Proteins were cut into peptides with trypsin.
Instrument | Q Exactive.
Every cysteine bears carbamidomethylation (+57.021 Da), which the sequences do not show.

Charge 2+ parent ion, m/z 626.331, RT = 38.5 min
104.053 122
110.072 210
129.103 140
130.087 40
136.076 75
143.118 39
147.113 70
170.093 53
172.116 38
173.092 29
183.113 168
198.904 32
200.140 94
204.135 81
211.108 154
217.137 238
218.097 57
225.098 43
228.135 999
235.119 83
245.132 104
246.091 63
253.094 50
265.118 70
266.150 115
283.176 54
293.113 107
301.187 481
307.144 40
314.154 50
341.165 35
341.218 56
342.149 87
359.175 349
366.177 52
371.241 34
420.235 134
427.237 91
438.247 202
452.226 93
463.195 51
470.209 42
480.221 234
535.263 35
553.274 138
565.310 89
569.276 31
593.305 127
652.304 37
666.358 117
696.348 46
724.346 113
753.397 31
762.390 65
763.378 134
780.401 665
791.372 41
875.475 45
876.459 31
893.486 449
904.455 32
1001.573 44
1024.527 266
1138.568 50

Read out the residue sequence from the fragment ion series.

Taking the precursor at m/z 626.331 with its charge of 2+, we get a neutral mass of 1250.647 Da.

y series | from C-terminus | start H2O + H+ (19.018):
y1 147.113: +128.095 = K
y2 204.135: +57.022 = G
y3 301.187: +97.052 = P
y4 438.247: +137.060 = H
y5 553.274: +115.027 = D
y6 666.358: +113.084 = L/I
y7 780.401: +114.043 = N
y8 893.486: +113.085 = L/I
y9 1024.527: +131.041 = M
y10 1138.568: +114.041 = N
Between the last y ion and the whole peptide (MH+): 113.09 = L/I

b series | from N-terminus | start H+ (1.007):
b2 228.135: +227.128 = a gap that fits A + R, or L/I + N, or Q + V (order open)
b3 359.175: +131.040 = M

For the matched peptide, LNMINIDHPGK, the calculated mass is 1250.644 Da. The masses do not tell L from I, so that choice is not read from the ladders.

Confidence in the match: 0.99
Annotated peaks: M immonium 104.053, H immonium 110.072, y1-H2O+ 129.103, y1-NH3+ 130.087, y1+ 147.113, a2+ 200.140, y2+ 204.135, b2-NH3+ 211.108, int MI-CO 217.137, int NM-CO 218.097, int DH-CO 225.098, b2+ 228.135, int HP 235.119, int MI 245.132, int NM 246.091, int DH 253.094, y3-H2O+ 283.176, y3+ 301.187, b3-H2O+ 341.165, int INI 341.218, b3-NH3+ 342.149, b3+ 359.175, int IDH 366.177, y4-H2O+ 420.235, y4+ 438.247, int NIDH 480.221, y5-H2O+ 535.263, y5+ 553.274, b5-NH3+ 569.276, y6+ 666.358, y7-H2O+ 762.390, y7-NH3+ 763.378, y7+ 780.401, y8-H2O+ 875.475, y8-NH3+ 876.459, y8+ 893.486, y9+ 1024.527, y10+ 1138.568